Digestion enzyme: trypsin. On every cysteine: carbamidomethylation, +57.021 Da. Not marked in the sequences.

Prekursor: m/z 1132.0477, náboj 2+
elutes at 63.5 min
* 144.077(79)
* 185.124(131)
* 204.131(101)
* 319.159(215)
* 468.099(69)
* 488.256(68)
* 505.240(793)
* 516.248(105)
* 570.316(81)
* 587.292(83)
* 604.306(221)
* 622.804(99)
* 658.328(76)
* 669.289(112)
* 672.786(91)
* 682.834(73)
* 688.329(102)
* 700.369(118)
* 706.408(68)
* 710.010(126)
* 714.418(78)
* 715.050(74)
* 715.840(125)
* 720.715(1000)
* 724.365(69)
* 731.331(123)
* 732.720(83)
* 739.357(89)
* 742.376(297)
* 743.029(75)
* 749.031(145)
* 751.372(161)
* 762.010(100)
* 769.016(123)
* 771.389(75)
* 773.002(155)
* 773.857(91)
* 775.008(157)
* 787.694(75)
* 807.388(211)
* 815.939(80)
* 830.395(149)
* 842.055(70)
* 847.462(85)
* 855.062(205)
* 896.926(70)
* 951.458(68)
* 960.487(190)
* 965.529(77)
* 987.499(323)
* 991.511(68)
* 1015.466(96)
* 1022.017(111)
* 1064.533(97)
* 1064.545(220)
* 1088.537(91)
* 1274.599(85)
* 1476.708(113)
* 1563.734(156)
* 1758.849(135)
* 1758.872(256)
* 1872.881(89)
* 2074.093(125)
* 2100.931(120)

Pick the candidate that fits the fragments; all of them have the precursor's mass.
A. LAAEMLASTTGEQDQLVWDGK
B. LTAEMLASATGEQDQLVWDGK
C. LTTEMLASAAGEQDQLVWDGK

Option A.

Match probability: 99%
Peak identities:
y2	204.131
y3	319.159
a5	488.256
y4	505.240
b5	516.248
y5-NH3	587.292
y5	604.306
y12^2	688.329
b7	700.369
y14-NH3^2	773.857
y8	960.487
y9	1088.537
y11	1274.599
y13	1476.708
y14	1563.734
b17	1758.849